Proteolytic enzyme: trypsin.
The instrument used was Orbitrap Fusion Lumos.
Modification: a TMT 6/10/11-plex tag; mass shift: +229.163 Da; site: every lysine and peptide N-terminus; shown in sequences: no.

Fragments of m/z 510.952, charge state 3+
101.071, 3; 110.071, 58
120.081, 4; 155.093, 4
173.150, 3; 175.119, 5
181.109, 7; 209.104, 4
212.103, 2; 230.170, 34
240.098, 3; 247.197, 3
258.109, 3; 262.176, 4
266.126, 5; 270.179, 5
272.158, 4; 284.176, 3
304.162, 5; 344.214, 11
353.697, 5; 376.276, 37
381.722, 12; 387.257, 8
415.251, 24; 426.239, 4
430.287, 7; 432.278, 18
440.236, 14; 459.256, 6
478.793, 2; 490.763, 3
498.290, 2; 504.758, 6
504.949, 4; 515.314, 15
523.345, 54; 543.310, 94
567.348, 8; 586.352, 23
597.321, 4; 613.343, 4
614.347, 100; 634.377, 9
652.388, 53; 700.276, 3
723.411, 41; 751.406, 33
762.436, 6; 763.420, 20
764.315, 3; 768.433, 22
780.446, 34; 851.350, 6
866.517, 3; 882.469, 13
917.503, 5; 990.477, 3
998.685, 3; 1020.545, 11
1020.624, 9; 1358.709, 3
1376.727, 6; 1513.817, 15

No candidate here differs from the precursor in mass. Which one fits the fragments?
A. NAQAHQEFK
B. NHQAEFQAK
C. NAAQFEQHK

NAQAHQEFK, option A.

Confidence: 99%
Assigned peaks:
- y1, 376.276
- y2, 523.345
- y2^2, 262.176
- y3, 652.388
- y4, 780.446
- y5, 917.503
- y5^2, 459.256
- b1, 344.214
- b2, 415.251
- b3, 543.310
- b4, 614.347
- b5, 751.406
- b6^2, 440.236
- b7^2, 504.758
- y3-H2O, 634.377
- y4-H2O, 762.436
- y4-NH3, 763.420
- y4-H2O^2, 381.722
- b4-NH3, 597.321
- a2, 387.257
- a3, 515.314
- a4, 586.352
- a5, 723.411
- parent-H2O^3, 504.949
- int. AH-CO, 181.109
- int. AH, 209.104
- int. QE-H2O, 240.098
- int. QE, 258.109
- int. HQ, 266.126
- Imm-Q, 101.071
- Imm-H, 110.071
- Imm-F, 120.081
- tag ion, 230.170